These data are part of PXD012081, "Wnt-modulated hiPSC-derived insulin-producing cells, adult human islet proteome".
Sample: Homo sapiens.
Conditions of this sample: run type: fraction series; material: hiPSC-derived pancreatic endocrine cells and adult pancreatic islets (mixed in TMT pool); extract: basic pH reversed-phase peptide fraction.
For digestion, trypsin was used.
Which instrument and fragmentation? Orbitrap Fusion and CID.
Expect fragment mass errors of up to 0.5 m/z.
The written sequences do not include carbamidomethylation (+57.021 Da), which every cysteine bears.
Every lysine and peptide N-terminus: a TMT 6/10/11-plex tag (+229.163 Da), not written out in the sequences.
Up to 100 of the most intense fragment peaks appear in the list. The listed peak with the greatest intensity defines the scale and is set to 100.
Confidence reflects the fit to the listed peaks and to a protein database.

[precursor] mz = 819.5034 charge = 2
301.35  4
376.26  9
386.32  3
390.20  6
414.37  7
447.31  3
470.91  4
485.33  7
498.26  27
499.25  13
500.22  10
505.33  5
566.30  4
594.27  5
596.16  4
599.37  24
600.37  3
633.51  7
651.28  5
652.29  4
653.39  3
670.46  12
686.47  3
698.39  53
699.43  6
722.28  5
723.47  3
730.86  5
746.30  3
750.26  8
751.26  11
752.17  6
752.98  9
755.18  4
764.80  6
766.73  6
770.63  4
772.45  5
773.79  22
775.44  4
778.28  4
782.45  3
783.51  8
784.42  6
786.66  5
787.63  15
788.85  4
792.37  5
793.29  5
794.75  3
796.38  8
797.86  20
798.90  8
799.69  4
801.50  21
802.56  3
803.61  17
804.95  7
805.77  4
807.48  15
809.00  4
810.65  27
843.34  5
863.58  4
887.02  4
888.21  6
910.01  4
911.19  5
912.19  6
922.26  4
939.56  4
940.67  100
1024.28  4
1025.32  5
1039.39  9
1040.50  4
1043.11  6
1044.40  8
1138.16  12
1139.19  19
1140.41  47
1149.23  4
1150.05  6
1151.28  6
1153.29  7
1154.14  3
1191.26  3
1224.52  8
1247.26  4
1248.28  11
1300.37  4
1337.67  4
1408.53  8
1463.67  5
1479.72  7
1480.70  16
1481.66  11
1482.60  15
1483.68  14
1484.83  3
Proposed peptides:
1) AIANVPPIQEK 0.99
Intensity explained: 32%; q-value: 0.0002; Order not shown by the fragments: none
Peak labels: 301.35 b1, 376.26 y1, 386.32 a2, 414.37 b2, 485.33 b3, 505.33 y2, 599.37 b4, 600.37 b4 iso1, 633.51 y3, 670.46 a5, 698.39 b5, 699.43 b5 iso1, 746.30 y4, 810.65 prec-18(2+), 940.67 y6, 1039.39 y7, 1040.50 y7 iso1, 1224.52 y9, 1337.67 y10